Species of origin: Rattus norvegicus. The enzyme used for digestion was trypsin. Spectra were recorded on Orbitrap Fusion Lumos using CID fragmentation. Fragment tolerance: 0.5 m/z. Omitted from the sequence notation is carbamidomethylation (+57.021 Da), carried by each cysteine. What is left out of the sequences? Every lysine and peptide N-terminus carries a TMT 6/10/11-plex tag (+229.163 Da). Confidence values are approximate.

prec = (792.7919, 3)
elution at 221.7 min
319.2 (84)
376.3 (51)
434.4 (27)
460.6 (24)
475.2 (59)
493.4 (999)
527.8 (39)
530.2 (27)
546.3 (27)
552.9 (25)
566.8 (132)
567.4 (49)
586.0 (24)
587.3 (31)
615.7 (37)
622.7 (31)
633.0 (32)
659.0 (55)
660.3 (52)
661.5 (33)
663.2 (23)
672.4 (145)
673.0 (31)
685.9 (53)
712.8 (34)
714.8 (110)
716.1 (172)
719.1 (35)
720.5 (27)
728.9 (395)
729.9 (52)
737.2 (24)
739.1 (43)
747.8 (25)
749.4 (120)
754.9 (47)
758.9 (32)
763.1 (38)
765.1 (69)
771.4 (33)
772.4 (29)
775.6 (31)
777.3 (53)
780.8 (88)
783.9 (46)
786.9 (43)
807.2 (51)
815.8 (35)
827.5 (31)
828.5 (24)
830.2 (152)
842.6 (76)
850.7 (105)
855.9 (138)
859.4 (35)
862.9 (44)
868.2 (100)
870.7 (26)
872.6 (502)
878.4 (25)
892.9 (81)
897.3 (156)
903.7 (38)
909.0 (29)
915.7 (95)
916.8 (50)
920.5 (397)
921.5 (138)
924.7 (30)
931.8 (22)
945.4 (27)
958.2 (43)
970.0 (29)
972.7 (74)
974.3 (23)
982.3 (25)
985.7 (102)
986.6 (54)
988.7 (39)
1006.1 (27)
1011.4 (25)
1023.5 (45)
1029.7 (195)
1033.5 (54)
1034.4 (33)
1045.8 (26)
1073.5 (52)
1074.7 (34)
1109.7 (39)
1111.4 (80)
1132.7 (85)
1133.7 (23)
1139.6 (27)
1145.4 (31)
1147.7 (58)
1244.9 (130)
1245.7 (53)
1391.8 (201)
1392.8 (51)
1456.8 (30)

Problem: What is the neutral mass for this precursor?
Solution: Computed: 2375.354 Da. Method: (m/z − 1.00728) × 3.

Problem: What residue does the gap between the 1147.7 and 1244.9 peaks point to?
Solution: The step is 97.2; proline (P) has residue mass 97.1 and matches it.

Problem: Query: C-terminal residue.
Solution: R, that is, arginine.

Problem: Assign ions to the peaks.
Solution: 493.4: b5++ | 920.5: y8 | 728.9: b9++ | 1391.8: y12 | 1029.7: b14++ | 672.4: b8++ | 921.5: y8 M+1 | 566.8: b6++ | 1244.9: y11 | 985.7: b5 | 915.7: b12++ | 1132.7: b6 | 319.2: y3 | 1147.7: y10 | 1033.5: y9 | 986.6: b5 M+1 | 1245.7: y11 M+1 | 660.3: y6 | 1392.8: y12 M+1 | 1034.4: y9 M+1 | 1456.8: b9 | 530.2: y5-NH3 | 870.7: b4 | 1133.7: b6 M+1

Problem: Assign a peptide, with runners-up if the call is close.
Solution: KLGLDFPNLPYLIDGSR
P(correct): 0.99

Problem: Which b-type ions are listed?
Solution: b4, b5, b6, b8, b9, b12 and b14.

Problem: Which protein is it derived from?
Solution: Glutathione S-transferase Mu 1 (Gstm1, P04905), residues 52 to 68; number of other genes with the same peptide: 2.

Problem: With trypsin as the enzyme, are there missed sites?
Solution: Yes, 1; the enzyme did not cut after K1.

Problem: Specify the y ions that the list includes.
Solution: y3, y6, y8, y9, y10, y11 and y12.